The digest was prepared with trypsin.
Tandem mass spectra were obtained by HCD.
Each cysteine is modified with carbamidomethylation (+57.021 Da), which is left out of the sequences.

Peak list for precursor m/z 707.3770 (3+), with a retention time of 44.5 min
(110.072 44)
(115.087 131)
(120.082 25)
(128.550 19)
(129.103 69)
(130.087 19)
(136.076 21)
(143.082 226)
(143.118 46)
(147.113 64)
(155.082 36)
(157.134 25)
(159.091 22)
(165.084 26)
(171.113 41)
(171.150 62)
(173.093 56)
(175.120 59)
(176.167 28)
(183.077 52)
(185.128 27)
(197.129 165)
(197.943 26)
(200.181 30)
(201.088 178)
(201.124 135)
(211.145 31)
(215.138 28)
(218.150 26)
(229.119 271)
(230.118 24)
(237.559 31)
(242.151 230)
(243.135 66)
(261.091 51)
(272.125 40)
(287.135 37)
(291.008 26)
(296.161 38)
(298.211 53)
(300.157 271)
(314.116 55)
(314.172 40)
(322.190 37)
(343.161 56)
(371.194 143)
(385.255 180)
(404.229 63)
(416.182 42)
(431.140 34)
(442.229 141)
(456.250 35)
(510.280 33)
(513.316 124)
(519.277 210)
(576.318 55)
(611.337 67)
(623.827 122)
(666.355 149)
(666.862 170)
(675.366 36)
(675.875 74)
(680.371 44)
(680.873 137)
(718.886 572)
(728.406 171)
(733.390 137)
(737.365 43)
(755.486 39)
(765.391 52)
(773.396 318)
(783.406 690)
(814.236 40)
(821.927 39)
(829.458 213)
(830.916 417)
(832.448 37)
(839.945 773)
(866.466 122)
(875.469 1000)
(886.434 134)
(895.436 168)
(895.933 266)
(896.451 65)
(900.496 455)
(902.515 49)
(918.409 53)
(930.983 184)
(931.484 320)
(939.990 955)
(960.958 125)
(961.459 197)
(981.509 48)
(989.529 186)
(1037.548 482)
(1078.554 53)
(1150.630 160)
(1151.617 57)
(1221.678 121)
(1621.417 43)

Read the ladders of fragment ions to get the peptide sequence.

The precursor, m/z 707.3770 with charge state 3+, has neutral mass 2119.109 Da.

For the y series, read from the C-terminus and start from water plus a proton (19.018):
y1 175.120: +156.102 = R
y3 385.255: +210.135 = a gap (could be L/I + P, in either order)
y4 513.316: +128.061 = Q
y6 728.406: +215.090 = a gap (could be N + T, or Q + S, in either order)
y7 829.458: +101.052 = T
y8 900.496: +71.038 = A
y9 1037.548: +137.052 = H
y10 1150.630: +113.082 = L/I
y11 1221.678: +71.048 = A
Between the last y ion and the whole peptide (MH+): 898.44 = an unassigned stretch

b series, reading in from the N-terminus, initial value a proton (1.007):
b2 143.082: +142.075 = tentatively A + A
b3 242.151: +99.069 = V
b4 371.194: +129.043 = E
b5 442.229: +71.035 = A

Across the two ladders, b 442.229 to the complement of y 1221.678: 457.22 = an unassigned stretch

Together the steps give (142.075 Da)VEA(457.22 Da)ALHAT(215.090 Da)Q(210.135 Da)R, with each open stretch written as its mass. Each L may be isoleucine.

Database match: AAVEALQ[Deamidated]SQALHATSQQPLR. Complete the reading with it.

142.075 Da is AA, whose residues add up to 142.074.
457.22 Da is LQ[Deamidated]SQ, whose residues add up to 457.217.
215.090 Da is SQ, whose residues add up to 215.091.
210.135 Da is PL, whose residues add up to 210.137.
The whole peptide comes to 2119.102 Da, against 2119.109 measured.

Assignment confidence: 99%
Explained peaks: y(16)^2 875.47, y(17)^2 939.99, y(15)^2 839.95, y(14)^2 783.41, y(13)^2 718.89, y(9) 1037.55, y(8) 900.50, y(17)-NH3^2 931.48, int AVE 300.16, int VE 229.12, b(3) 242.15, b(2) 143.08, y(7) 829.46, y(9)^2 519.28, y(18)^2 989.53, y(17)-H2O^2 930.98, y(3) 385.26, int EA 201.09, y(6) 728.41, y(12)-NH3^2 666.86, y(10) 1150.63, b(7)-H2O 666.36, b(4) 371.19, b(5) 442.23, int VE-CO 201.12, a(2) 115.09, y(4) 513.32, y(16)-H2O^2 866.47, y(11) 1221.68, y(11)^2 611.34, int LQ[Deamidated] 243.14, y(1) 175.12, int AT 173.09, int EA-H2O 183.08, int AV-CO 143.12, imm(H) 110.07, int Q[Deamidated]SQA 416.18, int AV 171.11, int EAL 314.17, int EAL-H2O 296.16, int ALH 322.19, int SQA 287.14, y(12)^2 675.37, int AT-H2O 155.08, y(9)-H2O^2 510.28, int PL 211.15, int LQ[Deamidated]-CO 215.14, int AL 185.13, int AL-CO 157.13